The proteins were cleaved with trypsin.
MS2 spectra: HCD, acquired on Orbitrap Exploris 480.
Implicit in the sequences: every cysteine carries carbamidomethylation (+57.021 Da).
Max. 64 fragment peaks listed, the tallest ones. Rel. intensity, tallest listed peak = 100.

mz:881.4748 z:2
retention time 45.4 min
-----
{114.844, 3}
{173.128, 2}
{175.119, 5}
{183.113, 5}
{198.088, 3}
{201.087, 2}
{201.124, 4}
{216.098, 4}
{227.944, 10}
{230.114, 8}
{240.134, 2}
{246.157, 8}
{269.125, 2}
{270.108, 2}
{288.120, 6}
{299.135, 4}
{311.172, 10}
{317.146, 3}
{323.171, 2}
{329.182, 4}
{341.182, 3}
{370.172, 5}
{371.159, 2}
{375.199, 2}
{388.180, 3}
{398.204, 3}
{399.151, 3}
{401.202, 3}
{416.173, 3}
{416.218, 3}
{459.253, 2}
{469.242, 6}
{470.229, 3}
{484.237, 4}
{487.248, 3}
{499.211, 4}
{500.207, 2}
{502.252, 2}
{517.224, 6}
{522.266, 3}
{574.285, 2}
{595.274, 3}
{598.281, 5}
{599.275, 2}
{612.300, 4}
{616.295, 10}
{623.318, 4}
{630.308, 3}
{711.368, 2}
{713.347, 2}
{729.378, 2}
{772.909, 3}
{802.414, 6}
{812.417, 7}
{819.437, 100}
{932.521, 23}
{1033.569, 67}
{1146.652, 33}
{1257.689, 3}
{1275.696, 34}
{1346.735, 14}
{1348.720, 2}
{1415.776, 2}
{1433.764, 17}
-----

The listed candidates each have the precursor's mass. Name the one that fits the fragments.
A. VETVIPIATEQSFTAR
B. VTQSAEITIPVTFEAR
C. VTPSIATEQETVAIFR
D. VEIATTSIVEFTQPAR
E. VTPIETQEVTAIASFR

Candidate B. Matched b and y ions by option: 3 for A, 18 for B, 2 for C, 2 for D and 2 for E.

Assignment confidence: 0.99
Peak labels: 173.128 (a2) | 175.119 (y1) | 183.113 (b2-18) | 198.088 (internal-QS-18) | 201.087 (internal-AE) | 201.124 (b2) | 216.098 (internal-QS) | 230.114 (internal-TQ) | 246.157 (y2) | 270.108 (internal-SAE-18) | 288.120 (internal-SAE) | 299.135 (internal-TQS-18) | 311.172 (b3-18) | 317.146 (internal-TQS) | 329.182 (b3) | 375.199 (y3) | 398.204 (b4-18) | 401.202 (internal-SAEI) | 416.218 (b4) | 459.253 (a5) | 469.242 (b5-18) | 470.229 (b5-17) | 487.248 (b5) | 522.266 (y4) | 574.285 (internal-PVTFE) | 598.281 (b6-18) | 616.295 (b6) | 623.318 (y5) | 711.368 (b7-18) | 729.378 (b7) | 772.909 (y14-17^2+) | 802.414 (y7-17) | 812.417 (b8-18) | 819.437 (y7) | 932.521 (y8) | 1033.569 (y9) | 1146.652 (y10) | 1257.689 (y11-18) | 1275.696 (y11) | 1346.735 (y12) | 1433.764 (y13)